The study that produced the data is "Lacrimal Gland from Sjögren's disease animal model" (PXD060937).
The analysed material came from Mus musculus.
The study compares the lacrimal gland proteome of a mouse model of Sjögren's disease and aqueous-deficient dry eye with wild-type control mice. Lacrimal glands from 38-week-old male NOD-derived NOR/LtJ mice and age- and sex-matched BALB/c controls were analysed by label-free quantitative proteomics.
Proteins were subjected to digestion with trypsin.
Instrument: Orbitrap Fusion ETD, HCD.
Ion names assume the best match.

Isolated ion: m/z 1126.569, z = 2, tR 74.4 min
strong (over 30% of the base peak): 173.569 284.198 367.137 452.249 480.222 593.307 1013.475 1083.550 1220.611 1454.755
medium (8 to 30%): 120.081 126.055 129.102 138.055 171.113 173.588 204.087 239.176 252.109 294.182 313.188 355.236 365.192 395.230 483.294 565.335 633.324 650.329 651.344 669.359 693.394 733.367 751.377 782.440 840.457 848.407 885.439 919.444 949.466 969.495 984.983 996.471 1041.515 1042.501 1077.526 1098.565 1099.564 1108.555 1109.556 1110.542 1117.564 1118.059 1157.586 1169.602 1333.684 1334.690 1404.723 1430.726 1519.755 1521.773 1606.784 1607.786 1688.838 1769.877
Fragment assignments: y2 +FK 294.182; y3 +T 395.230; y4 +G 452.249; y5 +L 565.335; y6 +Q 693.394; y7 +F 840.457; y8 +E 969.495; y9 +N 1083.550; y10 +H 1220.611; y11 +L 1333.684; y12 +A 1404.723; y13 +D 1519.755; y14 +S 1606.784; y15 +Y 1769.877; y15++ 885.439; y16++ +Q 949.466; y17++ +A 984.983; y18++ +L 1041.515; b2 +VA 171.113; b3 +L 284.198; b4 +A 355.236; b5 +Q 483.294; b8 +YSD 848.407; b9 +A 919.444; b11 +LH 1169.602; y1-H2O 129.102; y13-H2O++ 751.377; b12-H2O++ 633.324; precursor-H2O++ 1117.564; precursor-NH3++ 1118.059; int. HN 252.109; int. LAQ 313.188; int. LHN 365.192; immonium F 120.081; y11 isotope 1334.690; y14 isotope 1607.786
Candidates, best first: {"VALAQYSDALHNEFQLGTFK": "firm"}
Mods: none; Chemical formula: C103H154N26O31; Calculated mass: 2251.1273 Da; Backbone bonds with an ion: 17 of 19